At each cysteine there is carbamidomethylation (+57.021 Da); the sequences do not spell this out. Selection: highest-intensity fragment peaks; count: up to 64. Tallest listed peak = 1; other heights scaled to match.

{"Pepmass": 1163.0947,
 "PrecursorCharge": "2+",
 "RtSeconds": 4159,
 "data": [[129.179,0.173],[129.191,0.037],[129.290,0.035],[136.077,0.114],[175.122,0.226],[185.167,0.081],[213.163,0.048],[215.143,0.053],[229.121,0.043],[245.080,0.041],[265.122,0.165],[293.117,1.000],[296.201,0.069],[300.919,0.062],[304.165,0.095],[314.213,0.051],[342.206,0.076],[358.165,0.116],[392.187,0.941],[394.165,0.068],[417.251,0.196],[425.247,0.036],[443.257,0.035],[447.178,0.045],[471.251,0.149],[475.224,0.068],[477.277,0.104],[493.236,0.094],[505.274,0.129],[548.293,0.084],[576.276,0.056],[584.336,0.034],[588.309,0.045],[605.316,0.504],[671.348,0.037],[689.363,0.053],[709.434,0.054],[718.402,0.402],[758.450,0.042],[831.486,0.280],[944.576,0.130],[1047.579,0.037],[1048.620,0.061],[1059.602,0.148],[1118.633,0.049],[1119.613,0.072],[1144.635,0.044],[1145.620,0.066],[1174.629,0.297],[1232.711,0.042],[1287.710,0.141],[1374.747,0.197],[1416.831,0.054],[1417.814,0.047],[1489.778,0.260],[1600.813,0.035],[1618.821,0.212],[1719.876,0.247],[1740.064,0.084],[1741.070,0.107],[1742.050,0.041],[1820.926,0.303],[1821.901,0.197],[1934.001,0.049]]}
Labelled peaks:
175.12 y1
304.17 y2
417.25 y3
548.29 y4
605.32 y5
718.40 y6
831.49 y7
944.58 y8
1059.60 y9
1174.63 y10
1287.71 y11
1374.75 y12
1489.78 y13
1618.82 y14
1719.88 y15
1820.93 y16
1934.00 y17
293.12 b2
392.19 b3
505.27 b4
1600.81 y14-H2O
588.31 b5-H2O
689.36 b6-H2O
265.12 a2
477.28 a4
185.17 internal VI-CO
213.16 internal VI
215.14 internal IT
229.12 internal EV
245.08 internal ED
296.20 internal VIT-H2O
314.21 internal VIT
342.21 internal EVI
443.26 internal EVIT
447.18 internal TTED
136.08 immonium Y
Rank 1: YEVITTEDSLDDIILGMIER
Confidence: almost certain
Alternative assignments: none found
Theoretical neutral mass: 2324.1457 Da
Error: +12.5 ppm
Share of listed intensity explained: 78%
Organism: Brochothrix thermosphacta

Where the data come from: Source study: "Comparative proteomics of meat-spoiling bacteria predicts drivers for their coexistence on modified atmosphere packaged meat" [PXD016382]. Sample conditions: material: bacterial cells; medium: meat simulation medium; time: exponential growth phase. Proteolytic enzyme: trypsin. Fragmentation by HCD; spectra measured on Q Exactive HF-X.